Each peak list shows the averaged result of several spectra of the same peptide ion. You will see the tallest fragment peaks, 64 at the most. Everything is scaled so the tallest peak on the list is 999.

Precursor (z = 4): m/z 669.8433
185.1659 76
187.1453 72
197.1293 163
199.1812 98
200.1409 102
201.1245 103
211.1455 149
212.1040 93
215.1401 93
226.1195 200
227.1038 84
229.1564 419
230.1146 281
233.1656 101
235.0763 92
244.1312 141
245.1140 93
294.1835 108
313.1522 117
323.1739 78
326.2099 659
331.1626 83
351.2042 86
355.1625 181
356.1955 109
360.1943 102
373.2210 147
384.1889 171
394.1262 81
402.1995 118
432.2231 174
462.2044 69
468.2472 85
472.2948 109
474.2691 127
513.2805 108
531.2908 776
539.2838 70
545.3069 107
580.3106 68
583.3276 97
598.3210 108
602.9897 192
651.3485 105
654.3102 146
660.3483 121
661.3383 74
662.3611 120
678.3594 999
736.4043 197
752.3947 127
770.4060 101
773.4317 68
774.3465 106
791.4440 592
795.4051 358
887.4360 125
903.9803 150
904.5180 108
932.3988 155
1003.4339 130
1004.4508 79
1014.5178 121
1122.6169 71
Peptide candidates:
#1 TQTAPVATPQELADYDAIIFGTPTR [90%]
Mods: none; Calculated mass: 2675.3443 Da
Peaks accounted for:
| m/z | ion |
|---|---|
| 373.2210 | y3+ |
| 474.2691 | y4+ |
| 531.2908 | y5+ |
| 678.3594 | y6+ |
| 791.4440 | y7+ |
| 230.1146 | b2+ |
| 331.1626 | b3+ |
| 402.1995 | b4+ |
| 598.3210 | b6+ |
| 770.4060 | b8+ |
| 356.1955 | y3-NH3+ |
| 513.2805 | y5-H2O+ |
| 660.3483 | y6-H2O+ |
| 661.3383 | y6-NH3+ |
| 773.4317 | y7-H2O+ |
| 212.1040 | b2-H2O+ |
| 313.1522 | b3-H2O+ |
| 384.1889 | b4-H2O+ |
| 580.3106 | b6-H2O+ |
| 651.3485 | b7-H2O+ |
| 752.3947 | b8-H2O+ |
| 197.1293 | internal PV |
| 226.1195 | internal PQ |
| 355.1625 | internal PQE |
| 394.1262 | internal DYD |
| 468.2472 | internal PQEL |
| 539.2838 | internal PQELA |
| 654.3102 | internal PQELAD |

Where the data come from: Sample origin: Escherichia coli. Fragmentation was carried out by HCD.